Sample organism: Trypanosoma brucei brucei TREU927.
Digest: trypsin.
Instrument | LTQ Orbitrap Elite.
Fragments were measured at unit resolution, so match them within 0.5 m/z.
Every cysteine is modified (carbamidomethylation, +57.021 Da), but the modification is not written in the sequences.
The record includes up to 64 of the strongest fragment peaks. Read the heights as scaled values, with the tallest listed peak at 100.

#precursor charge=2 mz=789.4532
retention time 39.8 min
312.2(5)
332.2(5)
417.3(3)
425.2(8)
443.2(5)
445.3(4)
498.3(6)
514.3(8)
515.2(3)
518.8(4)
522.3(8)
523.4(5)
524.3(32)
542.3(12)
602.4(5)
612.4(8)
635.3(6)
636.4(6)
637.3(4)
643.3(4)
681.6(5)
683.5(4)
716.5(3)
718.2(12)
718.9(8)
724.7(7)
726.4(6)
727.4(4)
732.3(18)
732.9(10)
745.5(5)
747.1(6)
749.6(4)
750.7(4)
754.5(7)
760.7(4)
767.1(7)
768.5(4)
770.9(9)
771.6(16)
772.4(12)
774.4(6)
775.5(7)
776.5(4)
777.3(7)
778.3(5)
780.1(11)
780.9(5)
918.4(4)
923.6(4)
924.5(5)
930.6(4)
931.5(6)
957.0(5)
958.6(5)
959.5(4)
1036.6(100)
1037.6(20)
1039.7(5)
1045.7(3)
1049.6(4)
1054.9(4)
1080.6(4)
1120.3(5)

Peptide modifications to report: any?
Modifications to report: none.

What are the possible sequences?
LVETVPANAANPLLR (prob. 99%)

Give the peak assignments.
b4-H2O: 425.2
b4: 443.2
y4: 498.3
a5: 514.3
y10++: 518.8
b5-H2O: 524.3
b5: 542.3
y5: 612.4
y6: 683.5
y14++: 732.9
y7: 754.5
y10: 1036.6
y10 isotope: 1037.6
b11: 1080.6

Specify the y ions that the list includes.
y4, y5, y6, y7, y10 and y14.

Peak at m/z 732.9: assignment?
m/z 732.9 is assigned as y14++, that is, the last 14 residues (VETVPANAANPLLR), charge 2+.

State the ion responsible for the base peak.
Identity of m/z 1036.6: y10 - the last 10 residues (PANAANPLLR), charge 1+.